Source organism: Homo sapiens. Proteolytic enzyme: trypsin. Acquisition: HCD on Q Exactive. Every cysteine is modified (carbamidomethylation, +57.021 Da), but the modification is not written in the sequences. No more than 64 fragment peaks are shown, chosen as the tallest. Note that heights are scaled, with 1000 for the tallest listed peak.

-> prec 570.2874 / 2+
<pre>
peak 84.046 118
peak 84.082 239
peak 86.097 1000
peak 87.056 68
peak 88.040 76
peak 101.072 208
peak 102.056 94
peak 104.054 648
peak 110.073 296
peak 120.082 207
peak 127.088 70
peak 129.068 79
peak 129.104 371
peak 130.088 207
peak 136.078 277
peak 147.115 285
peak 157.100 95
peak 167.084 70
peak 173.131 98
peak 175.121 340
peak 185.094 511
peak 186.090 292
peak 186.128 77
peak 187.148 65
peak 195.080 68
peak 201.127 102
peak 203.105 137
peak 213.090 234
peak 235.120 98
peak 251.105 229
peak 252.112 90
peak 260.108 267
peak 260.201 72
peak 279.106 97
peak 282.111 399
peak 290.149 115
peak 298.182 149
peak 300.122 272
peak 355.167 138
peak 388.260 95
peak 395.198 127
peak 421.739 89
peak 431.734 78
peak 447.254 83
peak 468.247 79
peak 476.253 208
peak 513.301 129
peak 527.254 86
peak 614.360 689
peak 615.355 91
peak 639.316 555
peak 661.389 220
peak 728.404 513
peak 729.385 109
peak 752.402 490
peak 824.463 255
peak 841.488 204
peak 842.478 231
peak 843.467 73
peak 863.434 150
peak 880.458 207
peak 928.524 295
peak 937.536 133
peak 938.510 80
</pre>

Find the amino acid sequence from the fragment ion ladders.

The 2+ precursor at m/z 570.2874 corresponds to a neutral mass of 1138.560 Da.

y ladder as read from the C-terminus, with water plus a proton (19.018) as the base:
y1 175.121: +156.103 = R
y2 290.149: +115.028 = D
y4 476.253: +186.104 = a gap, perhaps S + V
y5 639.316: +163.063 = Y
y6 752.402: +113.086 = L/I
y7 880.458: +128.056 = Q
Step from the last y ion to MH+: 259.11 = a gap, perhaps C(+57.02) + V, or M + Q

In the b series, reading runs from the N-terminus and begins at a proton (1.007):
b(n) 129.068: +128.061 = a gap, perhaps Q, or A + G
b(n) 260.108: +131.040 = M

Reading, N- to C-terminus: [128.061]MQLY[186.104]DR (unresolved stretches are given as masses). L is written for L/I.

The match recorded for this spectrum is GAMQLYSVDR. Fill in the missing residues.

- GA: calculated 128.059, observed 128.061
- SV: calculated 186.100, observed 186.104
The whole peptide comes to 1138.544 Da, against 1138.560 measured.

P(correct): 99%
Marked peaks:
imm(Q-NH3) 84.046
imm(L/I) 86.097
imm(D) 88.040
a2 101.072
imm(M) 104.054
b2 129.068
imm(Y) 136.078
y1 175.121
b3 260.108
y2 290.149
y7-H2O++ 431.734
y4 476.253
y5 639.316
y6 752.402
y7-NH3 863.434
y7 880.458